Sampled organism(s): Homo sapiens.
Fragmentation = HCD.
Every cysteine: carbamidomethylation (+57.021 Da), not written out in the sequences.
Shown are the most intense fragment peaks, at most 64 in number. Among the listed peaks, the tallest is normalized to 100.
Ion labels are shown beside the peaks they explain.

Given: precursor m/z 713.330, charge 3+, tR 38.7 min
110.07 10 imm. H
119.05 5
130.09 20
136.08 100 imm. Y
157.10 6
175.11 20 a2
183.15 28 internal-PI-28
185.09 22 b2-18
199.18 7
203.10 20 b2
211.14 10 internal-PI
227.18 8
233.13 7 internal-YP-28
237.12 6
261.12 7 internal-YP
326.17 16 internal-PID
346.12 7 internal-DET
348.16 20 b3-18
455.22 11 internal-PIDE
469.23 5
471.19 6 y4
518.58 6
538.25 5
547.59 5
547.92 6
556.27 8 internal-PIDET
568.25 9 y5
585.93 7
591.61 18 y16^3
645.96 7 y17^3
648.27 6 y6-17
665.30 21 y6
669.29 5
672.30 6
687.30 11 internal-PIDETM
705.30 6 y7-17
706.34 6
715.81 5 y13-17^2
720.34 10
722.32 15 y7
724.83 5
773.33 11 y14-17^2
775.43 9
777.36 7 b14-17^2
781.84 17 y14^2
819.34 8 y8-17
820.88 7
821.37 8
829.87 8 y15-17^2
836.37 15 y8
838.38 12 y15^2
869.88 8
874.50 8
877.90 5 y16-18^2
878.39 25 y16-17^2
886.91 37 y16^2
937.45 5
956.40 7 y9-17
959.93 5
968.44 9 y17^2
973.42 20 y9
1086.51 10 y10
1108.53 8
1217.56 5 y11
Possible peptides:
1. TTYPIDETMIHNGPPHNSN, good, 90%
Modifications: none | Formula: C91H136N26O32S | Calculated mass: 2136.9535 Da | Matched intensity: 77% | Cleavages seen: 12 of 18 | From protein: GDP-L-fucose synthase (GFUS, Q13630) | Species: Homo sapiens | Measured neutral mass: 2136.968 Da